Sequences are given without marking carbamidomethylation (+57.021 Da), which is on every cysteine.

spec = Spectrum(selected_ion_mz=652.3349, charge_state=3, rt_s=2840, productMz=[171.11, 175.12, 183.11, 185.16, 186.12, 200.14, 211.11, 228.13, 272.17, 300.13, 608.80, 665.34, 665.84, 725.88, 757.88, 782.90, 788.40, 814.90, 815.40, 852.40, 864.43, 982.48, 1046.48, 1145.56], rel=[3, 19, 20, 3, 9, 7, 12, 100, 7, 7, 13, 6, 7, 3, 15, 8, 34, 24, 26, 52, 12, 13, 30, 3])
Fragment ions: y1 +R (175.12), y8 (852.40), y10 +GH (1046.48), y12^2 +AV (608.80), y13^2 +I (665.34), y16^2 +GGA (757.88), y17^2 +N (814.90), y18^2 +V (864.43), b2 +LN (228.13), y8-CH4SO (788.40), y10-CH4SO (982.48), y16-CH4SO^2 (725.88), y17-CH4SO^2 (782.90), b2-NH3 (211.11), b14-NH3^2 (665.84), a2 (200.14), internal AV (171.11), internal NGGA (300.13), y17^2 M+1 (815.40)
Proposed peptide: LNVNGGAIAVGHPFGM[Oxidation]TGAR (confidence 90%)
PTMs: oxidation on M16; Matched intensity: 90%; Bond coverage: 8 of 19; Observed mass: 1953.983 Da

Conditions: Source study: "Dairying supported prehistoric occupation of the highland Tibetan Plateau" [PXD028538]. Experimental condition: extract: SP3 protein extraction, tryptic peptides. Proteins were subjected to digestion with trypsin. Source instrument: Q Exactive.